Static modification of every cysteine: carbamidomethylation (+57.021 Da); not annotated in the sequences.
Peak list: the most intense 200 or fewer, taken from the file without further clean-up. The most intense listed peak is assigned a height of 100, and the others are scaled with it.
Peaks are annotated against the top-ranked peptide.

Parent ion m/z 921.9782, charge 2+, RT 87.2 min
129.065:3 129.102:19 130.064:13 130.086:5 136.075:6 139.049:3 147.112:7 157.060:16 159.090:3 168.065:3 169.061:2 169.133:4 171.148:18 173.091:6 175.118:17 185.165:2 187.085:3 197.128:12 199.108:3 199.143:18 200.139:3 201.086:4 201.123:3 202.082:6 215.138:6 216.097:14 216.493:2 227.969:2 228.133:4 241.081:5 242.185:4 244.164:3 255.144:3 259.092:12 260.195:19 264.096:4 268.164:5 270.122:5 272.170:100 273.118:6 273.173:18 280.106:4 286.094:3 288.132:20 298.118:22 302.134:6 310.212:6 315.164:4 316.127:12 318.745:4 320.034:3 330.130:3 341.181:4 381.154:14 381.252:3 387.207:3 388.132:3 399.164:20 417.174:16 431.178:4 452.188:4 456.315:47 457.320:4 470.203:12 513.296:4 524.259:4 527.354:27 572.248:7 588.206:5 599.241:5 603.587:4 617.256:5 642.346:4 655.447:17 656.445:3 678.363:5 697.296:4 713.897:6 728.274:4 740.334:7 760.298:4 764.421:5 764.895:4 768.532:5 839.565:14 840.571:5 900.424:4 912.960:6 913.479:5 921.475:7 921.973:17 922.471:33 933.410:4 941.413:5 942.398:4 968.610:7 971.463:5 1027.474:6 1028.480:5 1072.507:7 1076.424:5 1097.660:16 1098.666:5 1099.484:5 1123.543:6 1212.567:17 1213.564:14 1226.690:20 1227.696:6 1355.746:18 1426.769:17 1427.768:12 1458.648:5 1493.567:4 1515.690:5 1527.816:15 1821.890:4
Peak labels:
456.315,y4
922.471,parent^2+ iso1
527.354,y5
298.118,b2-H2O
1226.690,y11
288.132,a2
399.164,b3-H2O
129.102,y1-H2O
260.195,y2
1355.746,y12
655.447,y6
1426.769,y13
921.973,parent^2+
417.174,b3
1097.660,y10
1527.816,y14
839.565,y8
470.203,b4-H2O
259.092,int. EE
197.128,int. PV
316.127,b2
1427.768,y13 iso1
147.112,y1
968.610,y9
302.134,int. TAE
713.897,y13^2+
310.212,int. PVI
1227.696,y11 iso1
912.960,parent-H2O^2+
173.091,int. TA
241.081,int. EE-H2O
768.532,y7
764.421,y14^2+
678.363,y12^2+
1098.666,y10 iso1
599.241,b5-H2O
840.571,y8 iso1
268.164,int. APV
617.256,b5
130.086,y1-NH3
242.185,y2-H2O
728.274,b6-H2O
457.320,y4 iso1
169.133,int. PV-CO
201.086,int. AE
431.178,int. TAEE
330.130,int. AEE
388.132,int. EEE
656.445,y6 iso1
200.139,int. KA
159.090,imm W
First choice: EWTAEEEEALKAPVIK (prob. 0.99)
Modifications: none; Elemental formula: C83H131N19O28; Calculated monoisotopic mass: 1841.9411 Da; Mass error: +0.4 ppm; Cleavages seen: 13 of 15; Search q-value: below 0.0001; Measured neutral mass: 1841.942 Da

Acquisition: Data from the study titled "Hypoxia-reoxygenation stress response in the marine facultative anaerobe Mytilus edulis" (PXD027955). Material from Mytilus edulis was analysed. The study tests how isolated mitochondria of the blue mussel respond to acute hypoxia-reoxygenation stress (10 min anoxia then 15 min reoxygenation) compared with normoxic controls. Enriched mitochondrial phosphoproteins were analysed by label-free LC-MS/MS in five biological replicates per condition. Experimental condition: material: digestive gland mitochondria; extract: phosphoprotein enrichment; treatment: hypoxia-reoxygenation (10 min anoxia, 15 min reoxygenation). Peptides were produced with trypsin as the protease. Spectra were acquired on Q Exactive.